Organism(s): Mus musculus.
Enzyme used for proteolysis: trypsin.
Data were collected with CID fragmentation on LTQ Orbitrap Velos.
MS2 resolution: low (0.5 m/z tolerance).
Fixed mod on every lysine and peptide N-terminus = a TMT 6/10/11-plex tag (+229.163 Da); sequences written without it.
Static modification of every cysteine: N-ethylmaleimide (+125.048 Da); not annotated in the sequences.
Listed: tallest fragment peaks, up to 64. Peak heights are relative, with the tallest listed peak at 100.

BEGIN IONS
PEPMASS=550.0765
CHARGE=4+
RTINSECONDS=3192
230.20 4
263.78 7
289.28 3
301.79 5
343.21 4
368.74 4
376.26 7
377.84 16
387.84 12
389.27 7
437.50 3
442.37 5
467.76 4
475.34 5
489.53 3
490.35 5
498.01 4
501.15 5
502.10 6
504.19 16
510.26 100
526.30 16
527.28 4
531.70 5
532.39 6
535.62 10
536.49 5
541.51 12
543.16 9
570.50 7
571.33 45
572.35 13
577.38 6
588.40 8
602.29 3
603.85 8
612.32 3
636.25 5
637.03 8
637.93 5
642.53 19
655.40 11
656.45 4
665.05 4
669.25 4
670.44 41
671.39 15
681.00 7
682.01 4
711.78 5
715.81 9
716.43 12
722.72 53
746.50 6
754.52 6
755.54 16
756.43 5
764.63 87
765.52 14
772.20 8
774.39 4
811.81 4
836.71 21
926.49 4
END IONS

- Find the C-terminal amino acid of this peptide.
  R, arginine.

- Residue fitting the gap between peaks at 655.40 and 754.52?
  For a gap of 99.12, the match is valine (V), with residue mass 99.07.

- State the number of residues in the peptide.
  Residue count: 15.

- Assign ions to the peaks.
  - y3, 389.27
- y4, 526.30
- y5, 655.40
- y6, 754.52
- y6++, 377.84
- y8, 926.49
- y9++, 642.53
- y10++, 715.81
- y11++, 764.63
- y11+++, 510.26
- b1, 343.21
- b2, 442.37
- b3, 571.33
- b4, 670.44
- b8++, 665.05
- b9++, 722.72
- b10++, 772.20
- b11++, 836.71
- b12+++, 603.85
- y11-H2O++, 755.54
- y4 13C, 527.28
- b3 13C, 572.35
- y5 13C, 656.45
- b4 13C, 671.39

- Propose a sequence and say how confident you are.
    IVEVPFKGDVEHTIR	high

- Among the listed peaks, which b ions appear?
  b1, b2, b3, b4, b8, b9, b10, b11 and b12.

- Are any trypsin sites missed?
  Uncut after K7; total 1.

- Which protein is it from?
  GMP reductase 2 (Gmpr2, Q99L27), residues 292 to 306.

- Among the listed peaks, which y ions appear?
  y3, y4, y5, y6, y8, y9, y10 and y11.